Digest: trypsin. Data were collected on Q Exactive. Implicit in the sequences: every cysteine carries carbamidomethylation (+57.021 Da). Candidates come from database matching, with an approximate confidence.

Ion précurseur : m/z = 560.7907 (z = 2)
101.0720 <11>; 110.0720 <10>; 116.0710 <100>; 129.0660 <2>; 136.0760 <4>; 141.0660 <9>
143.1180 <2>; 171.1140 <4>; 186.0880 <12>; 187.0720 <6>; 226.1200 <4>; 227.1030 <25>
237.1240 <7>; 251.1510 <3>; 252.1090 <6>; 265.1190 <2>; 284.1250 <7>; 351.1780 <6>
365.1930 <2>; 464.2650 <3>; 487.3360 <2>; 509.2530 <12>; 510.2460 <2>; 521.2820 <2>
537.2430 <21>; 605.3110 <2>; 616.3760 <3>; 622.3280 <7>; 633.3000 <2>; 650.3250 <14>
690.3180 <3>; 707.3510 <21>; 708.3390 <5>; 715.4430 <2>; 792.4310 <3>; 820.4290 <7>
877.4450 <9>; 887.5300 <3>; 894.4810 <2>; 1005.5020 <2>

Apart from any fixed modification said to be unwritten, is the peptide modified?
No.

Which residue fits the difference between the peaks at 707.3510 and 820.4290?
The spacing of 113.0780 matches leucine or isoleucine (L/I), whose residue mass is 113.0841.

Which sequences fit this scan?
ADVNHLGLGQP
Confidence: high

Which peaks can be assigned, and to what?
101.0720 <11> Q immonium; 110.0720 <10> H immonium; 116.0710 <100> y1; 129.0660 <2> none; 136.0760 <4> none; 141.0660 <9> none
143.1180 <2> internal LG-CO; 171.1140 <4> internal LG; 186.0880 <12> internal GQ; 187.0720 <6> b2; 226.1200 <4> y2-H2O; 227.1030 <25> y2-NH3
237.1240 <7> none; 251.1510 <3> internal HL; 252.1090 <6> internal NH; 265.1190 <2> none; 284.1250 <7> y3-NH3; 351.1780 <6> internal VNH
365.1930 <2> internal NHL; 464.2650 <3> internal VNHL; 487.3360 <2> none; 509.2530 <12> none; 510.2460 <2> none; 521.2820 <2> none
537.2430 <21> b5; 605.3110 <2> none; 616.3760 <3> none; 622.3280 <7> a6; 633.3000 <2> b6-NH3; 650.3250 <14> b6
690.3180 <3> b7-NH3; 707.3510 <21> b7; 708.3390 <5> none; 715.4430 <2> none; 792.4310 <3> none; 820.4290 <7> b8
877.4450 <9> b9; 887.5300 <3> none; 894.4810 <2> none; 1005.5020 <2> b10

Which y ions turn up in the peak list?
y1.